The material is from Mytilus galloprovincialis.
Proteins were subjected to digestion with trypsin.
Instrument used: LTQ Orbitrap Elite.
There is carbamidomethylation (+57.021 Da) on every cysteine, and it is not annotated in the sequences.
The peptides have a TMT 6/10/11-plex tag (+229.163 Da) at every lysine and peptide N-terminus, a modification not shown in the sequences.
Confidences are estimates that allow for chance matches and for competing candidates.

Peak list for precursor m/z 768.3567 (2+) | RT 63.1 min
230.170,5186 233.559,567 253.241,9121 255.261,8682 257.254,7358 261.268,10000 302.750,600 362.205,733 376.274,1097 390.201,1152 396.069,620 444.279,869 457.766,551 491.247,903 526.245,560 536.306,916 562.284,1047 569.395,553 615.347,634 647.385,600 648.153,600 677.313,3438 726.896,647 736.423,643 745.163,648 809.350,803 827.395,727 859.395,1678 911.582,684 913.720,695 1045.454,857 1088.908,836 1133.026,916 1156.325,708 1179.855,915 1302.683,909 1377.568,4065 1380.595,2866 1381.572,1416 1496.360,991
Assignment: CTADCYCK
Conf.: confident
PTMs: only the fixed ones; Monoisotopic mass: 1534.6984 Da; Intensity explained: 22%; From protein: Fibrillin 1 (MGAL_10B036187, A0A8B6GUZ8); Position in protein: 817-824; Organism: Mytilus galloprovincialis
Peak labels:
230.17,cleaved tag
677.31,b4
859.40,y4
390.20,b1
376.27,y1
562.28,b3
536.31,y2
491.25,b2
1045.45,y6
362.21,a1